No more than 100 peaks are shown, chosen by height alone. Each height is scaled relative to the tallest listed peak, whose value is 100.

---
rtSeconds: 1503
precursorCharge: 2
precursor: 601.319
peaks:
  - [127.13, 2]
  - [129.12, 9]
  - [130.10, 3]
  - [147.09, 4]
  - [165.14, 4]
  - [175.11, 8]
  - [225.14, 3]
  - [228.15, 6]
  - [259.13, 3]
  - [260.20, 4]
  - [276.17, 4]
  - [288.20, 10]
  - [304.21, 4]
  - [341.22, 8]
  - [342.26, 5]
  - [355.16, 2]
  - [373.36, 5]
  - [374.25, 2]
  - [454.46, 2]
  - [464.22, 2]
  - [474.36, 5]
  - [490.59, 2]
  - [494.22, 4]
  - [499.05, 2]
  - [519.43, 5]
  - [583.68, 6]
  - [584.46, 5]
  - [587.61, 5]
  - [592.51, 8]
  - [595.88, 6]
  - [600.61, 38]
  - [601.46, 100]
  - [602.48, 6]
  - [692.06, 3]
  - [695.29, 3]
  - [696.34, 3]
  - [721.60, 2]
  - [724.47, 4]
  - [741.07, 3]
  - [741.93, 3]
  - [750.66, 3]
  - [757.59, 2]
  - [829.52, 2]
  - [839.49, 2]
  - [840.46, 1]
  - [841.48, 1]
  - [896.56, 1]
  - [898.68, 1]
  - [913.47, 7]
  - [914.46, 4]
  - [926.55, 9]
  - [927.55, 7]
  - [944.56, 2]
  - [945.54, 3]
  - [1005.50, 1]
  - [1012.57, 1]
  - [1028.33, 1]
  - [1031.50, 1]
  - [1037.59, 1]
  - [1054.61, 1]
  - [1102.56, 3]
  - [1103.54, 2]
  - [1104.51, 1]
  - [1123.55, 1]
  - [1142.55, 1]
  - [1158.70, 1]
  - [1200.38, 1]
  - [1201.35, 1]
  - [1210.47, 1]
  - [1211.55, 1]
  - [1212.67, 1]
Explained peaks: 175.11 (y(1)); 259.13 (b(2)-NH3); 276.17 (b(2)); 288.20 (y(2)); 474.36 (y(4)); 587.61 (y(5)); 592.51 (parent-H2O++); 724.47 (y(6)); 839.49 (y(7)); 840.46 (y(7) isotope); 926.55 (y(8)); 1037.59 (y(9)-NH3); 1054.61 (y(9))
Top hit: FQSDHLSVLR - 0.99
Monoisotopic mass: 1200.6251 Da | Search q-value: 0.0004 | Neutral mass: 1200.623 Da | Order not shown by the fragments: S7-V8

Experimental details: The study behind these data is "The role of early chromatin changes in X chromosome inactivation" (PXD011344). The sample is from Mus musculus. Recorded for this sample: strain: TX1072 female embryonic stem cell line or derived clone; material: embryonic stem cell nuclear extract; extract: anti-FLAG immunoprecipitation, on-bead digest. Enzyme used for proteolysis: trypsin. The measurements used Orbitrap Fusion as the mass spectrometer and HCD for fragmentation. Fragment m/z values are accurate only to about 0.5.